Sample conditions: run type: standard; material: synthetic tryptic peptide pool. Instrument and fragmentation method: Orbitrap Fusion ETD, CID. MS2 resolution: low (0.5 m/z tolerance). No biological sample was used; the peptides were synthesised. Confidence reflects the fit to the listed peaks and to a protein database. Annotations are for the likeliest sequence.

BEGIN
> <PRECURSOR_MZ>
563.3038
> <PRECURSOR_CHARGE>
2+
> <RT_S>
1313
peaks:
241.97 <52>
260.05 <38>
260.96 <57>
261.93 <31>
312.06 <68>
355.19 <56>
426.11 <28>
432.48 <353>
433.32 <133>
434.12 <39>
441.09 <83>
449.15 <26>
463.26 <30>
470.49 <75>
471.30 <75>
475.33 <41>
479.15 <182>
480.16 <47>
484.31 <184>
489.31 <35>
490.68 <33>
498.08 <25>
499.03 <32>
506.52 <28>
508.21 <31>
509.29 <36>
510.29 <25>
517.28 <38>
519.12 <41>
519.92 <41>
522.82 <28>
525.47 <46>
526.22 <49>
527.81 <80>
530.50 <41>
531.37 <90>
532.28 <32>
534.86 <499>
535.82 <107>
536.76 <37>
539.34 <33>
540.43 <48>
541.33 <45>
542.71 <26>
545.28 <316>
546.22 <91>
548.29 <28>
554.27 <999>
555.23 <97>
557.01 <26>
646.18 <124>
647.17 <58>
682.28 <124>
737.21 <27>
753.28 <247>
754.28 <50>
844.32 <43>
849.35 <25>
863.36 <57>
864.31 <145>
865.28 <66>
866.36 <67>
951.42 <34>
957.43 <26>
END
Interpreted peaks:
- 241.97: b3-H2O
- 260.05: b3
- 312.06: y2
- 355.19: b4-H2O
- 426.11: b5-H2O
- 441.09: y3
- 484.31: y8 2+
- 682.28: y5
- 753.28: y6
- 754.28: y6 iso1
- 849.35: y7-NH3
- 866.36: y7
- 951.42: b9
Candidate sequences: {"SATIAQIEHR": "99%"}
PTMs: none
Theoretical neutral mass: 1124.5938 Da
Precursor error: -0.7 ppm
Matched intensity: 18%
Cleavages seen: 7 of 9
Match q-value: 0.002
Observed mass: 1124.593 Da
Termini: one end was not made by the enzyme
Order not shown by the fragments: S1-A2, Q6-I7